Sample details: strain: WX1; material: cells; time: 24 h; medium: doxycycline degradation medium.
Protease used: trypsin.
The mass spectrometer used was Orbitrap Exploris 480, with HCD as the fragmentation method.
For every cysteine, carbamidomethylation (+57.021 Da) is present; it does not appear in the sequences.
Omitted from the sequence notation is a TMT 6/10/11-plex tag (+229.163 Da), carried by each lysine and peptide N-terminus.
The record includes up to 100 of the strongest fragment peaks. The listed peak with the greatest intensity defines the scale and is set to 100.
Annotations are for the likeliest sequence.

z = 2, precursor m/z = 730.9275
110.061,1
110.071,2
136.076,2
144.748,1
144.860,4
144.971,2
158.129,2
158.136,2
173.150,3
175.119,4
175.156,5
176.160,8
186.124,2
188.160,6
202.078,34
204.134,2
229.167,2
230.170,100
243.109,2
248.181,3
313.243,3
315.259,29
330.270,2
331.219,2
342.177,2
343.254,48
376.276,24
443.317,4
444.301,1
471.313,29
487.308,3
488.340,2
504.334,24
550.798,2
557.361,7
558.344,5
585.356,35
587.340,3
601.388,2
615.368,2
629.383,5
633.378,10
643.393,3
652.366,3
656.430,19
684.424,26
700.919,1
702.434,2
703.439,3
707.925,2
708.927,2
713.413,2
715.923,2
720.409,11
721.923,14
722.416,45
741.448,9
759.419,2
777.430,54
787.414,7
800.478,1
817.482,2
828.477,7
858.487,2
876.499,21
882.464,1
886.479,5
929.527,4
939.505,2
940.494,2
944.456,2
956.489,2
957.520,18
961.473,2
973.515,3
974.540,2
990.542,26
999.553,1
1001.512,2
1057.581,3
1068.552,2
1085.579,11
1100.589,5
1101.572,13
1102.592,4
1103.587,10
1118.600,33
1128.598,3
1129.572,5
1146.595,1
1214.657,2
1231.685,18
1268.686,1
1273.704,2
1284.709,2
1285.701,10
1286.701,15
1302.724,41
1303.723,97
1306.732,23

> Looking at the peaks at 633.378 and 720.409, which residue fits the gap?
Spacing 87.031 -> serine (S), residue mass 87.032.

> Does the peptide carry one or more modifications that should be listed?
No modifications to list.

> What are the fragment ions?
y1 (376.28); y2 (504.33); y3 (633.38); y4 (720.41); y5 (777.43); y6 (876.50); y7 (990.54); y8 (1118.60); b1 (343.25); b2 (471.31); b3 (585.36); b4 (684.42); b5 (741.45); b6 (828.48); b7 (957.52); b8 (1085.58); y2-NH3 (487.31); y3-H2O (615.37); y5-H2O (759.42); y6-H2O (858.49); y7-NH3 (973.52); y8-H2O (1100.59); y8-NH3 (1101.57); y8-H2O^2+ (550.80); b7-H2O (939.51); b7-NH3 (940.49); b8-NH3 (1068.55); a1 (315.26); a2 (443.32); a3 (557.36); a4 (656.43); a6 (800.48); a7 (929.53); a8 (1057.58); parent-H2O^2+ (721.92); parent-NH3^2+ (722.42); QN internal (243.11); QNV internal (342.18); cleaved tag (230.17)

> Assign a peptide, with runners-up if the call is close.
IQNVGSEQK
Confidence in the match: 0.99
Not ruled out: n/a

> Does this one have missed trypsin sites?
No.

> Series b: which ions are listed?
b1, b2, b3, b4, b5, b6, b7 and b8.

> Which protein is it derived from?
ABC transporter substrate-binding protein (EU348_02875, A0A411DU07, Chryseobacterium indologenes), residues 66 to 74.